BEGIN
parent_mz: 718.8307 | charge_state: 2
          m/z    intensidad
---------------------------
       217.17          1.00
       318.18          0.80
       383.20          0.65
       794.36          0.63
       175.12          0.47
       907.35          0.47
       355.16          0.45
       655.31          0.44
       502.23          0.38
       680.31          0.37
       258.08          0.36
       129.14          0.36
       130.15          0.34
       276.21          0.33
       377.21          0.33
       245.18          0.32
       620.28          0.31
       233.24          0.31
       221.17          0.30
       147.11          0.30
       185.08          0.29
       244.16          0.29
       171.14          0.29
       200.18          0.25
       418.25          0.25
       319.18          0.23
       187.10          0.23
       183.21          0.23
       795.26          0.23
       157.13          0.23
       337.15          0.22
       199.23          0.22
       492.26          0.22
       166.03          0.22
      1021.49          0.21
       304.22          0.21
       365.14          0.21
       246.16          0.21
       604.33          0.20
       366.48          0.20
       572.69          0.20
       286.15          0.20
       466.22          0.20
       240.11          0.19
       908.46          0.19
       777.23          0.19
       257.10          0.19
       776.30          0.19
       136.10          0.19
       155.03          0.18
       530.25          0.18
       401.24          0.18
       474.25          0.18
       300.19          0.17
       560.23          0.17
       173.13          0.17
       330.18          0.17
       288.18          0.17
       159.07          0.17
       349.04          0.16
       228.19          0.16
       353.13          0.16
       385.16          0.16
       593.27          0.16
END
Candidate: [Dehydrated]-ESSPFINSTDTEK
Conf.: very strong, 99%
PTMs: dehydration on the N-terminus
Elemental formula: C61H93N15O25
Calculated mass: 1435.6467 Da
Error: +0.1 ppm
Backbone bonds with an ion: 11 of 12
Protein: Solute carrier family 12 member 5 (Slc12a5, Q91V14)
Position in protein: 47-59
Organism: Mus musculus
Residues the ladder does not order: E1-S2
What each peak is: 129.14 is y1-H2O; 147.11 is y1; 171.14 is a2; 258.08 is a3; 276.21 is y2; 286.15 is b3; 355.16 is a4; 365.14 is b4-H2O; 377.21 is y3; 383.20 is b4; 474.25 is y4-H2O; 492.26 is y4; 502.23 is a5; 530.25 is b5; 593.27 is y5; 620.28 is y11++; 680.31 is y6; 776.30 is y7-H2O; 794.36 is y7; 795.26 is y7 isotope; 907.35 is y8; 908.46 is y8 isotope

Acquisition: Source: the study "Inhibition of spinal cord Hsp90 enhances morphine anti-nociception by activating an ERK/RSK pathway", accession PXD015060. The biological material was derived from Mus musculus. Recorded for this sample: material: spinal cord lysate; extract: SDS-PAGE gel slice, in-gel trypsin digest. Data were collected on Orbitrap Fusion Lumos. Fragment m/z values are accurate only to about 0.5.